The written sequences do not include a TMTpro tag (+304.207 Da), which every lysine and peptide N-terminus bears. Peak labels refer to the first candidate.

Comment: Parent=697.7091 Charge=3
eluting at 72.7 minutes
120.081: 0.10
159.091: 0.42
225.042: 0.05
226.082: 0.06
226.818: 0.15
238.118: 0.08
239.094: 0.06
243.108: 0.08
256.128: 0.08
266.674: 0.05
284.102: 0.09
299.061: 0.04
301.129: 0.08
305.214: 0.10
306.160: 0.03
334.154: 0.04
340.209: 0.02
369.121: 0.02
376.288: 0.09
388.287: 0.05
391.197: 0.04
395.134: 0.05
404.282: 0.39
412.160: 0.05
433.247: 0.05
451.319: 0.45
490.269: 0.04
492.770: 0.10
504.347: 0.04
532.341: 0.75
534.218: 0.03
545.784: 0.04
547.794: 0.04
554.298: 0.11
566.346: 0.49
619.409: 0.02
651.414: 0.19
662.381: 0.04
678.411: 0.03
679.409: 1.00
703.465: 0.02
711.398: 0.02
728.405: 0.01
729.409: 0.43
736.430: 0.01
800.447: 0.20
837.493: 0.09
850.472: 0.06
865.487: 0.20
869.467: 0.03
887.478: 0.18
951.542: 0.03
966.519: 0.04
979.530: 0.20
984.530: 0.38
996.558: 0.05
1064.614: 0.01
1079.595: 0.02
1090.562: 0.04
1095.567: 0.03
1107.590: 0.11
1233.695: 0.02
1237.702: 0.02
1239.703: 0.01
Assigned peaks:
451.32 → y1+ +K
566.35 → y2+ +D
729.41 → y3+ +Y
800.45 → y4+ +A
887.48 → y5+ +S
984.53 → y6+ +P
492.77 → y6++
404.28 → b1+ +V
532.34 → b2+ +Q
679.41 → b3+ +F
865.49 → b4+ +W
979.53 → b5+ +N
1107.59 → b6+ +Q
711.40 → y3-H2O+
869.47 → y5-H2O+
966.52 → y6-H2O+
1095.57 → y7-NH3+
547.79 → y7-H2O++
662.38 → b3-NH3+
1090.56 → b6-NH3+
376.29 → a1+
504.35 → a2+
651.41 → a3+
837.49 → a4+
1079.60 → a6+
238.12 → internal PSA-H2O
243.11 → internal NQ
256.13 → internal PSA
301.13 → internal WN
306.16 → internal FW-CO
334.15 → internal FW
534.22 → internal PSAYD
120.08 → immonium F
159.09 → immonium W
305.21 → whole tag
Leading candidate: VQFWNQPSAYDK
Confidence: 0.99
Modified residues: only the fixed ones
Formula: C85[13C]14H145N19[15N]4O26
Matched intensity: 84%
Protein match: Uncharacterized protein (Bd2356, Q6MKN2)
Protein positions: 25-36
Taxon: Bdellovibrio bacteriovorus

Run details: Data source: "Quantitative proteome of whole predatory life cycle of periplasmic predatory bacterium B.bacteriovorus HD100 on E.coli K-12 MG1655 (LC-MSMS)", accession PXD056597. Species sampled: Bdellovibrio bacteriovorus HD100. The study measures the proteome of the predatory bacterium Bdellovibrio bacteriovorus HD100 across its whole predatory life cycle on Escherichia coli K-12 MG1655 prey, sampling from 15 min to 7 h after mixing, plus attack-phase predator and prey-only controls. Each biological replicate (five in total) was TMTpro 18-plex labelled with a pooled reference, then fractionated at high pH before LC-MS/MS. Experimental condition: strain: HD100 and K-12 MG1655; material: cell pellet; genotype: wild type; medium: Ca/HEPES buffer. The proteins had been digested by trypsin. Source instrument: Orbitrap Fusion Lumos.